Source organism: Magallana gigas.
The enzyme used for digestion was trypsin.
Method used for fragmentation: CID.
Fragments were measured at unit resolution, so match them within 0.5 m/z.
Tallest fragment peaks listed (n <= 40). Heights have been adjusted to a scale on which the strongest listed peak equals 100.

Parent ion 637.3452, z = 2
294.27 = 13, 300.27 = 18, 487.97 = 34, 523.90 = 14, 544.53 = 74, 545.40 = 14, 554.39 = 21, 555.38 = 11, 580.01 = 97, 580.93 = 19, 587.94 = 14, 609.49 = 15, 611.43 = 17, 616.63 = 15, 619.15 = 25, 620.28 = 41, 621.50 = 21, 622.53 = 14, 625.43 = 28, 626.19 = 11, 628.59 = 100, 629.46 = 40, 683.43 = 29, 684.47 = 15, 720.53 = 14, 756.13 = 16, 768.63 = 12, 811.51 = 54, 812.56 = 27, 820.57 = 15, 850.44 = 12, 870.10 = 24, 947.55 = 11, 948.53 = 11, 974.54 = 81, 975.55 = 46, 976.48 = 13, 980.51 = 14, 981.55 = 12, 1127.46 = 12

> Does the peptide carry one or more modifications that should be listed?
No, none to report.

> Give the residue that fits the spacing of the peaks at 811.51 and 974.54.
Taking the difference yields 163.03, in agreement with tyrosine (Y), residue mass 163.06.

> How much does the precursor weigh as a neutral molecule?
1272.676 Da [(m/z − 1.00728) × 2].

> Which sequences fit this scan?
DAIYKEFLFK [99%]

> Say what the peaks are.
y2 at 294.27; y4 at 554.39; y5 at 683.43; y6 at 811.51; y7 at 974.54; y7++ at 487.97; y8++ at 544.53; y9++ at 580.01; b3 at 300.27; b6 at 720.53; b8 at 980.51; b7-NH3 at 850.44; precursor-H2O++ at 628.59; y5 M+1 at 684.47; y6 M+1 at 812.56; y7 M+1 at 975.55

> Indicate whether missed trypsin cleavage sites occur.
1 found, after K5.

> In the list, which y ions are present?
y2, y4, y5, y6, y7, y8 and y9.

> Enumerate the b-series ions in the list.
b3, b6 and b8.

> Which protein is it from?
4a-hydroxytetrahydrobiopterin dehydratase (A0A8W8L9T5), residues 67 to 76; number of other genes with the same peptide: 1.